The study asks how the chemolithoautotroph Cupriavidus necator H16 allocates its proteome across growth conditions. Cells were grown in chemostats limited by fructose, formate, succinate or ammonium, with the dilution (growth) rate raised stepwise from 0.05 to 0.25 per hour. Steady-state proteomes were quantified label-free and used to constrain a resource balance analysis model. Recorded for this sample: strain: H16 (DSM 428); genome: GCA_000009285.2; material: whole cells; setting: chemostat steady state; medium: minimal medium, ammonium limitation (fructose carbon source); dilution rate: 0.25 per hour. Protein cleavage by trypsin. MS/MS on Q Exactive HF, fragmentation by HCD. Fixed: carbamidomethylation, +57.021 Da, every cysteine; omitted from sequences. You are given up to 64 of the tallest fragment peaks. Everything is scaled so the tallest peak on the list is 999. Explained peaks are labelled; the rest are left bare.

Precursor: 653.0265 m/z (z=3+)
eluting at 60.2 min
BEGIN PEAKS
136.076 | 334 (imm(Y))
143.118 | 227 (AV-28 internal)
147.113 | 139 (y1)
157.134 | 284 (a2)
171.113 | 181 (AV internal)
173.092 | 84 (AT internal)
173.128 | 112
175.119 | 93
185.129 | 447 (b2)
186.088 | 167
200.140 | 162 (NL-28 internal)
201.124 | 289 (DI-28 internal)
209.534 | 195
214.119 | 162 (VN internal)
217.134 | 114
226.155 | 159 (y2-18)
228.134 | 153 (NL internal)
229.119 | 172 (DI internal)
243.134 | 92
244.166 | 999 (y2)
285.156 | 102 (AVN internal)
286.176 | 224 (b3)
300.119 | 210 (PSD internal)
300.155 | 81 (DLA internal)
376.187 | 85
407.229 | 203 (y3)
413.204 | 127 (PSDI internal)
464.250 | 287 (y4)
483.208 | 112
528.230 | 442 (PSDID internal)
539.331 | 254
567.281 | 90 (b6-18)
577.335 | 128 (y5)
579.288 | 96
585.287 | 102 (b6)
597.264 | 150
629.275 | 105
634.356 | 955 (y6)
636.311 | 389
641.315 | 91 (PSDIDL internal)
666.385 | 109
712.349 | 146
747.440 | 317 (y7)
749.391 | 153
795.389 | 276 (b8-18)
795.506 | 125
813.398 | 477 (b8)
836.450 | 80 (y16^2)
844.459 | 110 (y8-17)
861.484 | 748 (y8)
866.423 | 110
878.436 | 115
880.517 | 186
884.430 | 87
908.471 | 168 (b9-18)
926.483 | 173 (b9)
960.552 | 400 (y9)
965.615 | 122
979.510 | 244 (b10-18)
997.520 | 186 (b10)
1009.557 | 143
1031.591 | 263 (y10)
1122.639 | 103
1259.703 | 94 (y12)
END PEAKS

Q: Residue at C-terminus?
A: Lysine, symbol K.

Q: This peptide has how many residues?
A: It has 19 residues.

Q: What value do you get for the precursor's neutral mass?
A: 1956.058 Da = 3 × (m/z − 1.00728).

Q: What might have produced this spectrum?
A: IATPSDIDLAVNLGLGYPK, probability 0.99

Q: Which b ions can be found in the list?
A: b2, b3, b6, b8, b9 and b10.

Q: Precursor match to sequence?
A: The calculated m/z equals 653.0262; accordingly, the error equals +0.4 ppm.

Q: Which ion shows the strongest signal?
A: That peak, m/z 244.166, is y2: the last 2 residues (PK), charge 1+.

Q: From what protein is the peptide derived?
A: 3-hydroxyacyl-CoA dehydrogenase (paaH2, Q0KCM8), residues 438 to 456.